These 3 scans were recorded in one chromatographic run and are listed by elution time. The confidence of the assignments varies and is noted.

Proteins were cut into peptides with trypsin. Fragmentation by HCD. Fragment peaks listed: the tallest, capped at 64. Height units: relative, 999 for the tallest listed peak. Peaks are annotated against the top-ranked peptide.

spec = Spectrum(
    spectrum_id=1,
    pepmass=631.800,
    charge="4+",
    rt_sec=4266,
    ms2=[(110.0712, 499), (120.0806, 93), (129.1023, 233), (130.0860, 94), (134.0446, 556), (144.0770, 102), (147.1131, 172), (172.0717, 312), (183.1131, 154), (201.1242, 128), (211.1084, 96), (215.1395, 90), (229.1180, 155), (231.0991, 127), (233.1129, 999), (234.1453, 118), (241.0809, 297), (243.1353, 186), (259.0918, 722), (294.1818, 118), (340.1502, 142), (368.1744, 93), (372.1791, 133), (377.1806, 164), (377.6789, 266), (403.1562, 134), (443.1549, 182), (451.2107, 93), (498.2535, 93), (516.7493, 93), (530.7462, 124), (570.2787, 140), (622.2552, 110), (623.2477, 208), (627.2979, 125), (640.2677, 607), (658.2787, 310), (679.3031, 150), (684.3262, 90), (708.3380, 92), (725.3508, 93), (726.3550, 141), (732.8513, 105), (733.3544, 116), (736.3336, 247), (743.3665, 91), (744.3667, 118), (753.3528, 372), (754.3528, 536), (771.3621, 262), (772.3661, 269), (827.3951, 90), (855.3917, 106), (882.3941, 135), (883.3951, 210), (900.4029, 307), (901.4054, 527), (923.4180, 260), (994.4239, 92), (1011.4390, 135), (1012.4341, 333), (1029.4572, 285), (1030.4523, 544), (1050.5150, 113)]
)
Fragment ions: nothing assigned
Putative peptide: no reliable match

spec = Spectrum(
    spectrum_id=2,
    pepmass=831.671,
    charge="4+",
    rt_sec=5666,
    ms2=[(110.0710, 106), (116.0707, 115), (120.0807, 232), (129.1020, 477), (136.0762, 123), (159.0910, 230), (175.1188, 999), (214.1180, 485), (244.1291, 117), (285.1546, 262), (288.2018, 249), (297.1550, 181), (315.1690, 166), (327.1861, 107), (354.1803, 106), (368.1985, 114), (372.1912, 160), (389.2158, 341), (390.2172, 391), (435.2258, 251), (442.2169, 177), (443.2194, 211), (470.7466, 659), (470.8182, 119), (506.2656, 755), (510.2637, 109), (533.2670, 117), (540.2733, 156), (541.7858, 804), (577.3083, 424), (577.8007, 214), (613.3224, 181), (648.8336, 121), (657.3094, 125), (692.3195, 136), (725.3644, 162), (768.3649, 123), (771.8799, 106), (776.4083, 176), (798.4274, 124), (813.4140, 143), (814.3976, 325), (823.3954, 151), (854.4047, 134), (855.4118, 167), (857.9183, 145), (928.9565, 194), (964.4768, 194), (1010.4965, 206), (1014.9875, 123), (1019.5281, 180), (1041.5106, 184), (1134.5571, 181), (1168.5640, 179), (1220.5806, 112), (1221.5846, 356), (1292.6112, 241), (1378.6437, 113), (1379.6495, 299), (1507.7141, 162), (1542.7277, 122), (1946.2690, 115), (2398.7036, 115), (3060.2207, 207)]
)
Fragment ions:
854.4047: y7+
1010.4965: y9+
1168.5640: y11+
1542.7277: y15+
771.8799: y15++
857.9183: y17++
928.9565: y19++
964.4768: y20++
1014.9875: y21++
129.1020: y1-H2O+
214.1180: y4-H2O++
1041.5106: y22-H2O++
110.0710: imm. H
Putative peptide: LAQQQASAAAAAAAATAAATAATTTSAGVSH[+57.0215]QNPSK
ID confidence: 35%

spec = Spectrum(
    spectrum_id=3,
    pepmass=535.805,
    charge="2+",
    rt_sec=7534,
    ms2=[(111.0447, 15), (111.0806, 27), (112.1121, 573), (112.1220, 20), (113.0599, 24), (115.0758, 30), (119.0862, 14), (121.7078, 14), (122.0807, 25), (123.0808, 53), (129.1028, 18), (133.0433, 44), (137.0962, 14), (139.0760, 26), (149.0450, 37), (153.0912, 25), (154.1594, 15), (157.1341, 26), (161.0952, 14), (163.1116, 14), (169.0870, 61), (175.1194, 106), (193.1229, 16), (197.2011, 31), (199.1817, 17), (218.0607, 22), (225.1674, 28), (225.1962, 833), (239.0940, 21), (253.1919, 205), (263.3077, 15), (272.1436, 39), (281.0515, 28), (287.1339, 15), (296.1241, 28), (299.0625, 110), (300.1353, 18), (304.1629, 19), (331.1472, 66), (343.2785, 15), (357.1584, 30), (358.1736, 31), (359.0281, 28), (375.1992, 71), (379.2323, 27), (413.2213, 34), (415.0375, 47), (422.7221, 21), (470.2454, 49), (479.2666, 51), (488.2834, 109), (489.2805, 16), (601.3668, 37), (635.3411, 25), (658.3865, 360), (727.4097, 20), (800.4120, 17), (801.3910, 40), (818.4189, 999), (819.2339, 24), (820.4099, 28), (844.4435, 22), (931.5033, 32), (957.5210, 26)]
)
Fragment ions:
175.1194: y1+
304.1629: y2+
375.1992: y3+
488.2834: y4+
601.3668: y5+
658.3865: y6+
818.4189: y7+
931.5033: y8+
253.1919: b2+
413.2213: b3+
470.2454: b4+
287.1339: y2-NH3+
358.1736: y3-NH3+
800.4120: y7-H2O+
801.3910: y7-NH3+
112.1121: a1+
225.1962: a2+
218.0607: internal-C[+57.0215]G
133.0433: imm. C(cam)
Putative peptide: [+26.0157]-LLC[+57.0215]GLLAER
ID confidence: 80%